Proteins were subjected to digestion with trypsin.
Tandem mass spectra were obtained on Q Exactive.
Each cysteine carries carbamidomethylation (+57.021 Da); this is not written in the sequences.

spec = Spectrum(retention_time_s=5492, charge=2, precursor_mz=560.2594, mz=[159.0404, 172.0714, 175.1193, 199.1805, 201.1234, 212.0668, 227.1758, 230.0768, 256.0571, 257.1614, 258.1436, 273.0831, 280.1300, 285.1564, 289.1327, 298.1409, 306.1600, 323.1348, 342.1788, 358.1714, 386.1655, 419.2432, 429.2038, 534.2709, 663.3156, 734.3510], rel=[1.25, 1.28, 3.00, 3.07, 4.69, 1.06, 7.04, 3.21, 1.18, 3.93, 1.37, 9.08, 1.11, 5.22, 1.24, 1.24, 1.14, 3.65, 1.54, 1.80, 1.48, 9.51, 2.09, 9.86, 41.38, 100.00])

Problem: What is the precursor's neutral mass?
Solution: By the relation M = (m/z − 1.00728) × 2, M is 1118.504 Da.

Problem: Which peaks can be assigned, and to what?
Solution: [(159.0404, "b1+"), (175.1193, "y1+"), (256.0571, "b2-NH3+"), (273.0831, "b2+"), (289.1327, "y2-NH3+"), (306.1600, "y2+"), (358.1714, "a3+"), (386.1655, "b3+"), (419.2432, "y3+"), (534.2709, "y4+"), (663.3156, "y5+"), (734.3510, "y6+")]

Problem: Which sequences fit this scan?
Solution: (carb)-DNLAEDIMR
Conf.: 85%